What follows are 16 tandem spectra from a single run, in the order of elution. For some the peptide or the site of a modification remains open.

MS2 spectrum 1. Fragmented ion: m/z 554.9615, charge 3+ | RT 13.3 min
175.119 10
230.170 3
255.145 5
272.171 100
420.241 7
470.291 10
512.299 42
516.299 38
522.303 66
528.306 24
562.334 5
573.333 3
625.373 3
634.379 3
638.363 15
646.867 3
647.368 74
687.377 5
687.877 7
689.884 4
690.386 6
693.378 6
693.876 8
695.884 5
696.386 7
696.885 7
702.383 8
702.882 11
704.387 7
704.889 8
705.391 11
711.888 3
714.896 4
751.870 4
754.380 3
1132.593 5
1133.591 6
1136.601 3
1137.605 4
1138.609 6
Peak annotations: y_1+ +R = 175.119, y_2+ +P = 272.171, b_1+ +(tmtpro)-D = 420.241, b_3++ +SK(tmtpro) = 470.291, b_5++ +PS = 562.334, y_2-NH3+ = 255.145, y_8-H3PO4++ = 573.333, b_7-H3PO4++ = 647.368, precursor-H3PO4+++ = 522.303
Leading candidate: (tmtpro)-DSK(tmtpro)PSST(ph)PR - 95%
PTMs: a TMTpro tag on the N-terminus, a TMTpro tag on K3 and phosphorylation on T7 | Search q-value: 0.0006 | Source protein: Nucleophosmin (NPM1, P06748) | Location: 213-221

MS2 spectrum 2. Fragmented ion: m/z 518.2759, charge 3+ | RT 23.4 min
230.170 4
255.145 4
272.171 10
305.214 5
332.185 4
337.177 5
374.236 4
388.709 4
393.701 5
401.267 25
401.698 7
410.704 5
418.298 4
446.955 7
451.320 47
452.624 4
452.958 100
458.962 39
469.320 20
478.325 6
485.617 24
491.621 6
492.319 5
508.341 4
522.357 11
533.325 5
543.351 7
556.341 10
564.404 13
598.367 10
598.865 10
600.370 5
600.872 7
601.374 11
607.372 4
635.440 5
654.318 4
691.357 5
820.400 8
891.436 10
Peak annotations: y_1+ +K(tmtpro) = 451.320, y_2+ +L = 564.404, y_3+ +A = 635.440, y_4-NH3++ = 374.236, b_4-H3PO4+ = 691.357, b_5-H3PO4+ = 820.400, b_6-H3PO4+ = 891.436, precursor-H3PO4+++ = 485.617, tag ion = 305.214
Leading candidate: (tmtpro)-TES(ph)SEALK(tmtpro) - 40% / (tmtpro)-TESS(ph)EALK(tmtpro) - 30% / (tmtpro)-T(ph)ESSEALK(tmtpro) - 20%
Localization is not certain.
Source protein: Microtubule-associated protein 1A (MAP1A, P78559) | Location: 382-389

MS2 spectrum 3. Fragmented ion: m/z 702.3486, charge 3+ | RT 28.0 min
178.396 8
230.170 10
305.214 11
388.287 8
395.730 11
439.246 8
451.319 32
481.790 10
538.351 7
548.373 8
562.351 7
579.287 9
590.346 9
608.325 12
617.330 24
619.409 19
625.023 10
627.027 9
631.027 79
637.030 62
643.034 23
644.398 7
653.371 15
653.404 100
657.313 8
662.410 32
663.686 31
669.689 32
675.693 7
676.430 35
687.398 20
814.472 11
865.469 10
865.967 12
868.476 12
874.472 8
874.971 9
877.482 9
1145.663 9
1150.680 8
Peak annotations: y_1+ +K(tmtpro) = 451.319, y_3+ +PQ = 676.430, y_2-NH3+ = 562.351, b_4-H3PO4++ = 395.730, b_5-H3PO4+ = 877.482, b_5-H3PO4++ = 439.246, b_7-H3PO4++ = 579.287, precursor-H3PO4+++ = 669.689, tag ion = 305.214
Leading candidate: (tmtpro)-RYPS(ph)SIS(ph)SSPQK(tmtpro) - 55% / (tmtpro)-RYPS(ph)SISSS(ph)PQK(tmtpro) - 20% / (tmtpro)-RYPSS(ph)IS(ph)SSPQK(tmtpro) - 5% / (tmtpro)-RYPS(ph)SISS(ph)SPQK(tmtpro) - 5% / something else - 15%
Localization is not certain.
Source protein: Ubiquitin-associated protein 2-like (UBAP2L, Q14157) | Location: 601-612

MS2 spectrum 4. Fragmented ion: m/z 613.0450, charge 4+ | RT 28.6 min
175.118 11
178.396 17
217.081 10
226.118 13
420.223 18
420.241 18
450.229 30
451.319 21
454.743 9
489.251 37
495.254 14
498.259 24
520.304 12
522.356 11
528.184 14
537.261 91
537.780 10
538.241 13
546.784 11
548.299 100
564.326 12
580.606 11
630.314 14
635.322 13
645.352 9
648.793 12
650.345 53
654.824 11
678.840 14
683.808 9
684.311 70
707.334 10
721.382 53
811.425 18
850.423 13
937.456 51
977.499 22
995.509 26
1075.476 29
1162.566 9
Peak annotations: y_1+ +R = 175.118, y_4+ +STS = 450.229, y_5+ +S = 537.261, y_6+ +L = 650.345, y_7+ +A = 721.382, y_8+ +E = 850.423, y_9+ +S = 937.456, y_11+ +PQ = 1162.566, y_12++ +P = 630.314, y_13++ +P = 678.840, b_1+ +(tmtpro)-D = 420.241, b_2+ +Q = 548.299, b_3+ +P = 645.352, b_5-H3PO4+ = 811.425, b_7-H3PO4+ = 995.509, b_7-H2O+ = 1075.476, a_2+ = 520.304, SE internal = 217.081, QP internal = 226.118, PPPQ internal = 420.223
Leading candidate: (tmtpro)-DQPPS(ph)PSPPPQSEALSSTSR - 98%
PTMs: a TMTpro tag on the N-terminus and phosphorylation on S5 | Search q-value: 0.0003 | Source protein: Vacuolar fusion protein MON1 homolog B (MON1B, Q7L1V2) | Location: 55-74

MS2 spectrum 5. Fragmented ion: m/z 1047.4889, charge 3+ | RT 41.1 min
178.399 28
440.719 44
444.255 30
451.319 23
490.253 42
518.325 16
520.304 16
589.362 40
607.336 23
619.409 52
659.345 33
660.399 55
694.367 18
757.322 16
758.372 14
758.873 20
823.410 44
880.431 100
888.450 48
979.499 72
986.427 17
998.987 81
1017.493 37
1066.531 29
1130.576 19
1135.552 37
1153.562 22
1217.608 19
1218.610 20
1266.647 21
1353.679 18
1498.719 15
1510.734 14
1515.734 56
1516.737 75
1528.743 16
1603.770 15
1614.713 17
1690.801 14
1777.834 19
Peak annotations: y_6+ = 757.322, y_8+ +TQ = 986.427, b_2+ +(tmtpro)-SQ = 520.304, b_3+ +S = 607.336, b_4+ +S = 694.367, b_5+ +E = 823.410, b_6+ +G = 880.431, b_7+ +V = 979.499, b_8+ +S = 1066.531, b_9+ +S = 1153.562, b_10+ +L = 1266.647, b_11+ +S = 1353.679, y_4-H3PO4+ = 444.255, y_6-H3PO4+ = 659.345, y_8-H3PO4+ = 888.450, y_9-H3PO4+ = 1017.493, y_10-H3PO4+ = 1130.576, y_11-H3PO4+ = 1217.608, y_14-H3PO4+ = 1515.734, y_14-H3PO4++ = 758.372, b_9-H2O+ = 1135.552, y_14-H3PO4++ iso1 = 758.873, y_11-H3PO4+ iso1 = 1218.610, y_14-H3PO4+ iso1 = 1516.737
Leading candidate: (tmtpro)-SQSSEGVSSLSSSPSNSLETQSQSLS(ph)R - 50% / (tmtpro)-SQSSEGVSSLSSSPSNSLETQSQS(ph)LSR - 50%
Localization is not certain.
Source protein: Ubiquitin conjugation factor E4 B (UBE4B, O95155) | Location: 76-102

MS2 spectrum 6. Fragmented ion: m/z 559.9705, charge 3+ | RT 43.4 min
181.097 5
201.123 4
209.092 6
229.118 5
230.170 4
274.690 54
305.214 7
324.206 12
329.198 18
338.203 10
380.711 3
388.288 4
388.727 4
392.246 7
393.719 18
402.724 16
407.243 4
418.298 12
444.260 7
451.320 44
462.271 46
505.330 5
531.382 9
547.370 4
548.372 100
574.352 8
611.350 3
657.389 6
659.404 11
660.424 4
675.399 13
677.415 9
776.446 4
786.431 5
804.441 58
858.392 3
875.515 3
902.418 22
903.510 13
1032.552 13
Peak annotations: y_1+ +K(tmtpro) = 451.320, y_2+ +P = 548.372, y_2++ = 274.690, y_3+ +E = 677.415, b_1+ +(tmtpro)-S = 392.246, b_2+ +L = 505.330, b_5+ +S(ph)TE = 902.418, y_3-H2O+ = 659.404, y_5-H2O++ = 444.260, b_3-H3PO4+ = 574.352, b_4-H3PO4+ = 675.399, b_5-H3PO4+ = 804.441, b_6-H3PO4+ = 903.510, b_7-H3PO4+ = 1032.552, EV-CO internal = 201.123, EV internal = 229.118, tag ion = 305.214
Leading candidate: (tmtpro)-SLS(ph)TEVEPK(tmtpro) - 85% / (tmtpro)-SLST(ph)EVEPK(tmtpro) - 15%
Localization is not certain.
PTMs: a TMTpro tag on the N-terminus, phosphorylation on S3 and a TMTpro tag on K9 | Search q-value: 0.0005 | Source protein: Testis-expressed protein 2 (TEX2, Q8IWB9) | Location: 194-202

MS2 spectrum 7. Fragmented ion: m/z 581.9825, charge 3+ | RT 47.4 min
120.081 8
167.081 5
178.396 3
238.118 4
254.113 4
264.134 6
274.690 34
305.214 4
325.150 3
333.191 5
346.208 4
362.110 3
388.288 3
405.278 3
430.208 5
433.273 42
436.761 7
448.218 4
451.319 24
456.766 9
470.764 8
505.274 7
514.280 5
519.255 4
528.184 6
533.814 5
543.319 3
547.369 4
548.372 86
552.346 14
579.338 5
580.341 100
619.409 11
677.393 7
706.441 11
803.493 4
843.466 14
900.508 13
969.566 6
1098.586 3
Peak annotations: y_1+ +K(tmtpro) = 451.319, y_2+ +P = 548.372, y_2++ = 274.690, y_3+ +A = 619.409, y_4+ +S = 706.441, y_5+ +P = 803.493, b_1+ +(tmtpro)-Q = 433.273, b_2+ +F = 580.341, b_3+ +P = 677.393, y_6-H3PO4++ = 436.761, y_7-H3PO4+ = 969.566, y_8-H3PO4++ = 533.814, b_5-H3PO4+ = 843.466, b_8-H3PO4+ = 1098.586, a_1+ = 405.278, a_2+ = 552.346, PPS(ph) internal = 362.110, imm. F = 120.081, tag ion = 305.214
Leading candidate: (tmtpro)-QFPPS(ph)PSAPK(tmtpro) - 99%
PTMs: a TMTpro tag on the N-terminus, phosphorylation on S5 and a TMTpro tag on K10 | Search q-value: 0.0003 | Source protein: Peroxisomal membrane protein PEX14 (PEX14, O75381) | Location: 228-237

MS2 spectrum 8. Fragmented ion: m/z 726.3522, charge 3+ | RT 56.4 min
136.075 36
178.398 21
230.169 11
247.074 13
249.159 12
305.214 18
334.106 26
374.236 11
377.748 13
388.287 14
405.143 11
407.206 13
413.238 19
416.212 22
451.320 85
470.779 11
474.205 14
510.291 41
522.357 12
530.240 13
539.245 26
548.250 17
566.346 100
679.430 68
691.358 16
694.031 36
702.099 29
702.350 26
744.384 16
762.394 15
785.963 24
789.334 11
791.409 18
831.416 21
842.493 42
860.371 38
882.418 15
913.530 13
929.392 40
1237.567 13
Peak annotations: y_1+ +K(tmtpro) = 451.320, y_2+ +D = 566.346, y_3+ +L = 679.430, y_4+ +Y = 842.493, y_5+ +A = 913.530, b_4+ = 789.334, b_5+ +A = 860.371, y_4-NH3++ = 413.238, b_4-H3PO4+ = 691.358, b_5-H3PO4+ = 762.394, b_6-H2O+ = 929.392, b_10-H3PO4+ = 1237.567, MD internal = 247.074, SMD internal = 334.106, ASMD internal = 405.143, imm. Y = 136.075, tag ion = 305.214
Leading candidate: (tmtpro)-TS(ph)SEASMDAAYLDK(tmtpro) - 50% / (tmtpro)-TSS(ph)EASMDAAYLDK(tmtpro) - 35% / (tmtpro)-T(ph)SSEASMDAAYLDK(tmtpro) - 10%
Localization is not certain.
Source protein: ORC ubiquitin ligase 1 (OBI1, Q5W0B1) | Location: 524-537

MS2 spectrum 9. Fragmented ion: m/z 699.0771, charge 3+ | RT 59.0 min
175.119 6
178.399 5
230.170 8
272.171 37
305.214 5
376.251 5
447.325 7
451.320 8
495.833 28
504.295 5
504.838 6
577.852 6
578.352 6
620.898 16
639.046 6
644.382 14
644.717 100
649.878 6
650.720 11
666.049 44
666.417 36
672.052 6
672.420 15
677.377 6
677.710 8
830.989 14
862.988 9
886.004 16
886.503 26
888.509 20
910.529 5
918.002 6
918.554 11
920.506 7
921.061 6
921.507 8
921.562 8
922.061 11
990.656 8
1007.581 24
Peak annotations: y_1+ +K(tmtpro) = 451.320, y_6+ = 910.529, y_7+ +P = 1007.581, y_7++ = 504.295, b_1+ +(tmtpro)-A = 376.251, b_4-H3PO4+ = 990.656, b_4-H3PO4++ = 495.833, precursor-H3PO4+++ = 666.417, tag ion = 305.214
Leading candidate: (tmtpro)-AIK(tmtpro)S(ph)PPGFSAK(tmtpro) - 90%
PTMs: a TMTpro tag on the N-terminus, a TMTpro tag on K3, phosphorylation on S4 and a TMTpro tag on K11 | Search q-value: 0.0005 | Source protein: Protein Wiz (WIZ, O95785) | Location: 965-975

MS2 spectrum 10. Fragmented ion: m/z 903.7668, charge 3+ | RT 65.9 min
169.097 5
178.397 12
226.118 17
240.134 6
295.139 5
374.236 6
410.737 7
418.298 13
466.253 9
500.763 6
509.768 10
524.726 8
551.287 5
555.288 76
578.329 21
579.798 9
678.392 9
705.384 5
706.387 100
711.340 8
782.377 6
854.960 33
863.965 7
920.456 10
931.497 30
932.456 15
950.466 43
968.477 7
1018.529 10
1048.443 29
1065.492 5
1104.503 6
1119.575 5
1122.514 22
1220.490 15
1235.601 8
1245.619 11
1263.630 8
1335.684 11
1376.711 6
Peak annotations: y_5+ = 555.288, y_10+ = 1048.443, y_10++ = 524.726, y_12+ +GD = 1220.490, b_1+ +(tmtpro)-L = 418.298, b_2+ +C(cam) = 578.329, b_3+ +Q = 706.387, b_5+ +PQ = 931.497, b_6+ +S = 1018.529, b_7+ +T = 1119.575, b_9+ +GS = 1263.630, b_10+ +L = 1376.711, y_7-H3PO4+ = 711.340, y_8-H3PO4+ = 782.377, y_10-H3PO4+ = 950.466, y_11-H3PO4+ = 1065.492, y_12-H3PO4+ = 1122.514, y_13-H3PO4+ = 1235.601, b_9-H2O+ = 1245.619, a_3+ = 678.392, PA internal = 169.097, QP internal = 226.118, PAA internal = 240.134
Leading candidate: (tmtpro)-LC(cam)QPQSTGSLLGDPAASS(ph)PPGER - 85% / (tmtpro)-LC(cam)QPQSTGSLLGDPAAS(ph)SPPGER - 15%
Localization is not certain.
PTMs: a TMTpro tag on the N-terminus, carbamidomethylation on C2 and phosphorylation on S18 | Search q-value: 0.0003 | Source protein: RNA polymerase II elongation factor ELL (ELL, P55199) | Location: 292-314

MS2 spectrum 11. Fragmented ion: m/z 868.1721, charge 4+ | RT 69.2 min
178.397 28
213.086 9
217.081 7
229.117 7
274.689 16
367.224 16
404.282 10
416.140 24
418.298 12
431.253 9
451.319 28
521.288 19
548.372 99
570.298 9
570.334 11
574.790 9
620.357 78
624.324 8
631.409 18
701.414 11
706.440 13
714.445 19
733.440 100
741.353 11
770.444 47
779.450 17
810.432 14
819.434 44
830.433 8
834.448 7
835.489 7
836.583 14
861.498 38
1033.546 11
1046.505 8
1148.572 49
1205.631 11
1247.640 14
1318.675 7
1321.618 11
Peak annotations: y_1+ +K(tmtpro) = 451.319, y_2+ +P = 548.372, y_2++ = 274.689, y_4+ +TT(ph) = 830.433, y_6+ +SE = 1046.505, y_9+ +SST = 1321.618, b_2+ +(tmtpro)-TD = 521.288, b_3+ +V = 620.357, b_4+ +I = 733.440, b_5+ +Q = 861.498, b_7+ +GD = 1033.546, b_8+ +D = 1148.572, b_9+ +V = 1247.640, b_10+ +A = 1318.675, y_3-H3PO4+ = 631.409, y_5-H3PO4++ = 431.253, SE internal = 217.081, EV internal = 229.117, QGDD internal = 416.140
Leading candidate: (tmtpro)-TDVIQGDDVADATSEVEVSSTSETT(ph)PK(tmtpro) - 95%
PTMs: a TMTpro tag on the N-terminus, phosphorylation on T25 and a TMTpro tag on K27 | Source protein: E3 SUMO-protein ligase RanBP2 (RANBP2, P49792) | Location: 2480-2506

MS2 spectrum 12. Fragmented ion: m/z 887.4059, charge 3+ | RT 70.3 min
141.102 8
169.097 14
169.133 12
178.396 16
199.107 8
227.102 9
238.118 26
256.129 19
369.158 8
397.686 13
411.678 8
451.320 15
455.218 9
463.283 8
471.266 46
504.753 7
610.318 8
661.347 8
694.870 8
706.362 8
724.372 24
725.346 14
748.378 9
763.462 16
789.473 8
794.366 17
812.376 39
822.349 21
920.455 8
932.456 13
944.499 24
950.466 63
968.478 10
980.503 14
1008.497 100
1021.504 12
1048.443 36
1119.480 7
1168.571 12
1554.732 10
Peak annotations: y_5+ = 471.266, y_8+ +PSS(ph) = 822.349, y_8++ = 411.678, y_10+ +PE = 1048.443, y_11+ +A = 1119.480, b_2+ +(tmtpro)-SA = 463.283, b_3+ +M(ox) = 610.318, b_4+ +D = 725.346, b_5+ +S = 812.376, b_7+ +PV = 1008.497, y_8-H3PO4+ = 724.372, y_10-H3PO4+ = 950.466, y_11-H3PO4+ = 1021.504, y_12-H3PO4+ = 1168.571, y_16-H3PO4+ = 1554.732, b_4-CH4SO+ = 661.347, b_5-CH4SO+ = 748.378, b_5-H2O+ = 794.366, b_7-CH4SO+ = 944.499, a_7+ = 980.503, PA-CO internal = 141.102, PA internal = 169.097, PE-CO internal = 199.107, PE internal = 227.102, PAS-H2O internal = 238.118, PAS internal = 256.129
Leading candidate: (tmtpro)-SAM(ox)DSPVPASMFAPEPSS(ph)PGAAR - 80% / (tmtpro)-SAM(ox)DSPVPASMFAPEPS(ph)SPGAAR - 10%
Localization is not certain.
Source protein: GTP-binding protein 1 (GTPBP1, O00178) | Location: 8-30

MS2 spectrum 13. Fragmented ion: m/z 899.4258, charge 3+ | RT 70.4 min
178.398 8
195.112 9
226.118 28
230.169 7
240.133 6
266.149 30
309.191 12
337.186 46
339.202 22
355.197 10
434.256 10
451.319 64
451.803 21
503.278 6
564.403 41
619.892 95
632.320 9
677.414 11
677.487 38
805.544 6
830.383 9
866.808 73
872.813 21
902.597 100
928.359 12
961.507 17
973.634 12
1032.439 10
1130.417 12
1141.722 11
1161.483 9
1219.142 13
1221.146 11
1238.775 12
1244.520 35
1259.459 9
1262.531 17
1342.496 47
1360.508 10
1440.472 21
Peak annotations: y_1+ +K(tmtpro) = 451.319, y_2+ +I = 564.403, y_3+ +L = 677.487, y_4+ +Q = 805.544, y_5+ +P = 902.597, y_5++ = 451.803, y_6+ +A = 973.634, y_8+ +PA = 1141.722, y_9+ +P = 1238.775, y_9++ = 619.892, b_1+ +(tmtpro)-E = 434.256, b_2-H3PO4+ = 503.278, b_3-H3PO4+ = 632.320, b_5-H3PO4+ = 928.359, b_7-H3PO4+ = 1130.417, b_8-H3PO4+ = 1259.459, b_9-H3PO4+ = 1360.508, b_9-H2O+ = 1440.472, PP internal = 195.112, PQ internal = 226.118, PAA internal = 240.133, PPA internal = 266.149, PPAA internal = 337.186, PQL internal = 339.202
Leading candidate: (tmtpro)-ES(ph)ES(ph)ESDETPPAAPQLIK(tmtpro) - 75% / (tmtpro)-ES(ph)ESES(ph)DETPPAAPQLIK(tmtpro) - 15% / (tmtpro)-ESES(ph)ES(ph)DETPPAAPQLIK(tmtpro) - 10%
Localization is not certain.
Source protein: H/ACA ribonucleoprotein complex subunit DKC1 (DKC1, O60832) | Location: 450-467

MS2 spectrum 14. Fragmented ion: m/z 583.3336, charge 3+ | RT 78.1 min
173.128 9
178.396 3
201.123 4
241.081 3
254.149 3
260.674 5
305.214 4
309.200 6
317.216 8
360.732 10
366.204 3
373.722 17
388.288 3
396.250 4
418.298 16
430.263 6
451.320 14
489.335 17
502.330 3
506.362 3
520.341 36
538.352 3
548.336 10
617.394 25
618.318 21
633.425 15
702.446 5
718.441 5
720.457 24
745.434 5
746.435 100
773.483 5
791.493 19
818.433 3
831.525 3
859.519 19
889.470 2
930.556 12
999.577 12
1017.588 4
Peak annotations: y_1+ +K(tmtpro) = 451.320, y_2+ +S(ph) = 618.318, y_3++ +L = 366.204, y_4+ +S = 818.433, y_5+ +A = 889.470, b_1+ +(tmtpro)-I = 418.298, b_2+ +A = 489.335, b_3+ +Q = 617.394, b_4+ +E = 746.435, b_5+ +I = 859.519, b_6+ +A = 930.556, b_7+ +S = 1017.588, y_2-H3PO4+ = 520.341, y_2-H3PO4++ = 260.674, y_3-H3PO4+ = 633.425, y_3-H3PO4++ = 317.216, y_4-H3PO4+ = 720.457, y_4-H3PO4++ = 360.732, y_5-H3PO4+ = 791.493, y_5-H3PO4++ = 396.250, b_7-H2O+ = 999.577, a_4+ = 718.441, a_5+ = 831.525, SL-CO internal = 173.128, SL internal = 201.123, tag ion = 305.214
Leading candidate: (tmtpro)-IAQEIASLS(ph)K(tmtpro) - 99%
PTMs: a TMTpro tag on the N-terminus, phosphorylation on S9 and a TMTpro tag on K10 | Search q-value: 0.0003 | Source protein: RalA-binding protein 1 (RALBP1, Q15311) | Location: 455-464

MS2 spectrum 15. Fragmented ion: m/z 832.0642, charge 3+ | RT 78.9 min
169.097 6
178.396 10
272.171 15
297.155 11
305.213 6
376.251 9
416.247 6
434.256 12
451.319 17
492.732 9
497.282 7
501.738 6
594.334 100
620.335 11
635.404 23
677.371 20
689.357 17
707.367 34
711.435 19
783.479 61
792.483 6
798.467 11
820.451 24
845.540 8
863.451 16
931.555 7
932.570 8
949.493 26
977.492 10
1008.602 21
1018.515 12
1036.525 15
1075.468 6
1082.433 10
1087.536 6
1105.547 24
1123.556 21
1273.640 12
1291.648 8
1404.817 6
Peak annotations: y_2+ +PR = 272.171, y_4+ +PQ = 497.282, y_5+ +P = 594.334, y_8+ +NWT(ph) = 1075.468, b_1+ +(tmtpro)-E = 434.256, b_2+ +W = 620.335, b_3+ +S = 707.367, b_4+ +L = 820.451, b_5+ +E = 949.493, b_6+ +S = 1036.525, b_7+ +S = 1123.556, b_9+ +PA = 1291.648, y_6-H3PO4+ = 677.371, y_7-H3PO4+ = 863.451, y_8-H3PO4+ = 977.492, b_3-H2O+ = 689.357, b_6-H2O+ = 1018.515, b_7-H2O+ = 1105.547, b_9-H2O+ = 1273.640, PA internal = 169.097, PAQ internal = 297.155, tag ion = 305.213
Leading candidate: (tmtpro)-EWSLESSPAQNWT(ph)PPQPR - 99%
PTMs: a TMTpro tag on the N-terminus and phosphorylation on T13 | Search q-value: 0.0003 | Source protein: ADP-ribosylation factor GTPase-activating protein 1 (ARFGAP1, Q8N6T3) | Location: 123-140

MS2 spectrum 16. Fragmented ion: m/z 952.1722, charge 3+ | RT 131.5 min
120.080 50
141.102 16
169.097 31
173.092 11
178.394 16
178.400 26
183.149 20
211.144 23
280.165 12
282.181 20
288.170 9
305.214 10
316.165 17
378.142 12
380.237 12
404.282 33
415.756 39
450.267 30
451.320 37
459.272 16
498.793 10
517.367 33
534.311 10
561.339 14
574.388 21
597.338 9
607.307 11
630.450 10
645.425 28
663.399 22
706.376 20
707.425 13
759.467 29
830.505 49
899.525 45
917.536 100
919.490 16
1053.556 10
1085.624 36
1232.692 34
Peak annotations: b_1+ +(tmtpro)-V = 404.282, b_2+ +L = 517.367, b_3+ +G = 574.388, b_4+ +A = 645.425, b_5+ +N = 759.467, b_6+ +A = 830.505, b_7+ +S = 917.536, b_9+ +PA = 1085.624, b_10+ +F = 1232.692, y_2-H2O+ = 173.092, b_7-H2O+ = 899.525, PA-CO internal = 141.102, PA internal = 169.097, PL-CO internal = 183.149, PL internal = 211.144, PLA internal = 282.181, PAF internal = 316.165, PVT(ph) internal = 378.142, PAFPLA internal = 597.338, imm. F = 120.080, tag ion = 305.214
Leading candidate: (tmtpro)-VLGANASPAFPLAPVT(ph)PTEVSFLAT - 55% / (tmtpro)-VLGANASPAFPLAPVTPTEVS(ph)FLAT - 20% / (tmtpro)-VLGANASPAFPLAPVTPT(ph)EVSFLAT - 10%
Localization is not certain.
Source protein: Coiled-coil domain-containing protein 69 (CCDC69, A6NI79) | Location: 272-296

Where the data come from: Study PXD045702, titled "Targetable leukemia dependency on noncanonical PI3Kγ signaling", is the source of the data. Sample source (organism): Homo sapiens. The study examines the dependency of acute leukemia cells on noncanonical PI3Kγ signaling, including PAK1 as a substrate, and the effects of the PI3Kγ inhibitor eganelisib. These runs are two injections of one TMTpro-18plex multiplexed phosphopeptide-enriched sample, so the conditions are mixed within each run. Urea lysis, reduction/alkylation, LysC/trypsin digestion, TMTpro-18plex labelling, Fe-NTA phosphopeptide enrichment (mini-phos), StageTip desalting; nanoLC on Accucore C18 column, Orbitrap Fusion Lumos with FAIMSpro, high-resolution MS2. Experimental condition: extract: phosphopeptide enrichment (Fe-NTA). Peptides were generated by digestion with trypsin. Tandem mass spectra were obtained on Orbitrap Fusion Lumos by means of HCD fragmentation.